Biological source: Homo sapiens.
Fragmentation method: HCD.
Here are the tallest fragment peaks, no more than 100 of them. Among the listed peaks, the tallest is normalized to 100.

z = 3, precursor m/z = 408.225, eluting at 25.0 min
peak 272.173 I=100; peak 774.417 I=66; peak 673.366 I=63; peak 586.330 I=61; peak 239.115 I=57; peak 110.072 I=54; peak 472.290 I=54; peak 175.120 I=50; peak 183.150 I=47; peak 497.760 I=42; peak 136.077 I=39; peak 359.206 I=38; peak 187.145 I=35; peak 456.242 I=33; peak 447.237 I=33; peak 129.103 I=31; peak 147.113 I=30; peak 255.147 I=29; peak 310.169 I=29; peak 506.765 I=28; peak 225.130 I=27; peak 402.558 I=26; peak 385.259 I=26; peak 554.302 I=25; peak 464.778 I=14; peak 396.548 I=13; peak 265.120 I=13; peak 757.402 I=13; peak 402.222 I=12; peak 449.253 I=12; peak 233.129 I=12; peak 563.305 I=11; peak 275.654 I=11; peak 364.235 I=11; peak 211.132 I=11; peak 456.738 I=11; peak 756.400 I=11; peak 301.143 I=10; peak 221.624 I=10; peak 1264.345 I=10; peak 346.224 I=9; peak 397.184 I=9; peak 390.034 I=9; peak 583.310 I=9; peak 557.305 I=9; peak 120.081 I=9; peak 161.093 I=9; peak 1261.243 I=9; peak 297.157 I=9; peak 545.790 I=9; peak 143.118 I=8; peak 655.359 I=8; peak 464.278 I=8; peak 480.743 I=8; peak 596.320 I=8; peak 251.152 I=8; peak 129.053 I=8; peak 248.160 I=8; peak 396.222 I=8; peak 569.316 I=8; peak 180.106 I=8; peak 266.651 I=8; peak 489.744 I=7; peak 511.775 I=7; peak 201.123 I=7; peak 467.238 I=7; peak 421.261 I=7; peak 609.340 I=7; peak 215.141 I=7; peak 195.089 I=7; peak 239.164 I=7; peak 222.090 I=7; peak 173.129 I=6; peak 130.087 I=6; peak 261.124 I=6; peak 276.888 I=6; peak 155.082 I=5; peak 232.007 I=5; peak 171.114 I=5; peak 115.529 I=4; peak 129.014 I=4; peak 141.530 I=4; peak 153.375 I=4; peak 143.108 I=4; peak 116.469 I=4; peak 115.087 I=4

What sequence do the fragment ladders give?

Precursor m/z 408.225, charge 3+, neutral mass 1221.653 Da.

y series, read from the C-terminus, beginning at water plus a proton (19.018):
y1 175.120: +156.102 = R
y2 272.173: +97.053 = P
y3 385.259: +113.086 = L/I
y4 472.290: +87.031 = S
y5 586.330: +114.040 = N
y6 673.366: +87.036 = S
y7 774.417: +101.051 = T
Mass difference, last y ion to MH+: 448.24 = a stretch of undetermined residues

What the steps support is [448.24 Da]TSNSLPR; they leave the rest open. Any L could be I.

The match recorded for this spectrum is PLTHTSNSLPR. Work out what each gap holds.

448.24 = PLTH (calculated 448.243)
Total: 1221.647 Da calculated, 1221.653 Da from the precursor.

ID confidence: almost certain, 99%
Peak assignments: imm. H = 110.072; SL-CO internal = 173.129; y1 = 175.120; a2 = 183.150; LT-CO internal = 187.145; SL internal = 201.123; LT internal = 215.141; b4++ = 225.130; TH internal = 239.115; y2-NH3 = 255.147; b5-H2O++ = 266.651; y2 = 272.173; b5++ = 275.654; b6-H2O++ = 310.169; y3 = 385.259; prec-H2O+++ = 402.222; y8-H2O++ = 447.237; b4 = 449.253; y8++ = 456.242; y4 = 472.290; y9-H2O++ = 497.760; y9++ = 506.765; y10-H2O++ = 554.302; y10++ = 563.305; y5 = 586.330; y6-H2O = 655.359; y6 = 673.366; y7-H2O = 756.400; y7 = 774.417